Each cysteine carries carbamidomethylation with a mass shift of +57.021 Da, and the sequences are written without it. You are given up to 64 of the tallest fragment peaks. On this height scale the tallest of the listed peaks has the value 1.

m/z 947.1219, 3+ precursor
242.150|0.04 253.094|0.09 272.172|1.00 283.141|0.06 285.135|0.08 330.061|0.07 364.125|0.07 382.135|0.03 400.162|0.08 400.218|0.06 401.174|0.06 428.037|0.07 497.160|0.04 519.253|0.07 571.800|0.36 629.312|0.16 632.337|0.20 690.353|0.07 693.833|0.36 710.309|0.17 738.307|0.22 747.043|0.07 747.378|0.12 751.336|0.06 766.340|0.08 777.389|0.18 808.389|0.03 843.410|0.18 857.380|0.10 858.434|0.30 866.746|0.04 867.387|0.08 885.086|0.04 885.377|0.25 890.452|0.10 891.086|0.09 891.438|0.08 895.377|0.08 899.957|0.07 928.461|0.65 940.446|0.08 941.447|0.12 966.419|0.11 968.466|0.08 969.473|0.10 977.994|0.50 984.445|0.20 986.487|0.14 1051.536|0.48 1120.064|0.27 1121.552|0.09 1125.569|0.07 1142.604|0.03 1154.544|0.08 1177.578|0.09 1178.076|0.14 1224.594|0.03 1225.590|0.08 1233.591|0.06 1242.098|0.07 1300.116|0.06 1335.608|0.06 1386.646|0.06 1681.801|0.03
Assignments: 519.253 -> y4; 632.337 -> y5 +L; 858.434 -> y7 +PE; 986.487 -> y8 +Q; 1142.604 -> y9 +R; 571.800 -> y9^2; 629.312 -> y10^2 +D; 1386.646 -> y11 +E; 693.833 -> y11^2; 843.410 -> y14^2 +AID; 899.957 -> y15^2 +L; 928.461 -> y16^2 +G; 977.994 -> y17^2 +V; 1051.536 -> y18^2 +F; 1120.064 -> y19^2 +H; 1177.578 -> y20^2 +D; 1242.098 -> y21^2 +E; 866.746 -> y22^3 +D; 242.150 -> b3 +GLA; 738.307 -> b7; 885.377 -> b8 +F; 984.445 -> b9 +V; 1154.544 -> b11 +GL; 1225.590 -> b12 +A; 401.174 -> y3-NH3; 969.473 -> y8-NH3; 1125.569 -> y9-NH3; 891.438 -> y15-NH3^2; 1233.591 -> y21-NH3^2; 966.419 -> b9-H2O; 710.309 -> a7; 857.380 -> a8; 941.447 -> prec-NH3^3; 253.094 -> int DH; 285.135 -> int HF; 364.125 -> int EDH-H2O; 382.135 -> int EDH; 400.162 -> int DHF; 497.160 -> int DEDH; 1178.076 -> y20^2 M+1
Peptide candidates:
1. GLADEDHFVGLAIDEDRQPELTNER | 99%
Modifications: none; Chemical formula: C120H187N35O45; Mass error: +0.6 ppm; Intensity explained: 70%; Backbone bonds with an ion: 17 of 24; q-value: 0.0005; Species: Klebsiella pneumoniae; Precursor neutral mass: 2838.344 Da

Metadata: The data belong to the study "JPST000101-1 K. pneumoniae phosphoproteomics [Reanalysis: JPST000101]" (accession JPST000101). Material from Klebsiella pneumoniae was analysed. Experimental condition: extract: phosphopeptide enrichment. Proteins were subjected to digestion with trypsin. The data come from TripleTOF 5600.